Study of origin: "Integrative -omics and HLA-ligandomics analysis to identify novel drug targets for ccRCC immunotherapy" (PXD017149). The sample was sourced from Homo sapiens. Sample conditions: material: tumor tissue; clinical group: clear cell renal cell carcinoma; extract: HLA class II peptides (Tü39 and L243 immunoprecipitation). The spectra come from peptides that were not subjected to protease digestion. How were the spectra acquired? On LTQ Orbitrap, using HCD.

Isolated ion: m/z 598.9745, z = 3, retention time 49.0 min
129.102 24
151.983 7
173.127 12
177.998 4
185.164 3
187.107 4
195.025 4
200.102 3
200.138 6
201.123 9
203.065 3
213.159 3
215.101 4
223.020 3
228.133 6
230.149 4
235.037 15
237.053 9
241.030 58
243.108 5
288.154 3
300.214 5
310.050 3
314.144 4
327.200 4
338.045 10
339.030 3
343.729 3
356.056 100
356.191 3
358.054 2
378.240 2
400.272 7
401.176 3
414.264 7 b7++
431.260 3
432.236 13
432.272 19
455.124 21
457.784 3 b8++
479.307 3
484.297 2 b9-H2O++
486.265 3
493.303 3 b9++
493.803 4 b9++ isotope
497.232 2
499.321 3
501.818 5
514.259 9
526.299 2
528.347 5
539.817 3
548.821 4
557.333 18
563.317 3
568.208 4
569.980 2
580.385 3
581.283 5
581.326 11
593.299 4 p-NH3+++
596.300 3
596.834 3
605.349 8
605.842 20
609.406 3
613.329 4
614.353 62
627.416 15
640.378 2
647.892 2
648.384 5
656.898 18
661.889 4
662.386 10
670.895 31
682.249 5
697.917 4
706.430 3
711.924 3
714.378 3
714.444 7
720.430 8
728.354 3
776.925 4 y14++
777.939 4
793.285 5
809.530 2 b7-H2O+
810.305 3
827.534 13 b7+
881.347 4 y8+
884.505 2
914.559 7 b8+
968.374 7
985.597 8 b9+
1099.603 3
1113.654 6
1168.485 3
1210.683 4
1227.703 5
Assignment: LETRAKKSACSDMLLE (90%)
Modified residues: none
Calculated monoisotopic mass: 1793.9016 Da
Explained intensity: 8%
Cleavages seen: 4 of 15
Protein match: E3 ubiquitin-protein ligase TRIM37 (TRIM37, O94972)
Position in protein: 468-483
Species: Homo sapiens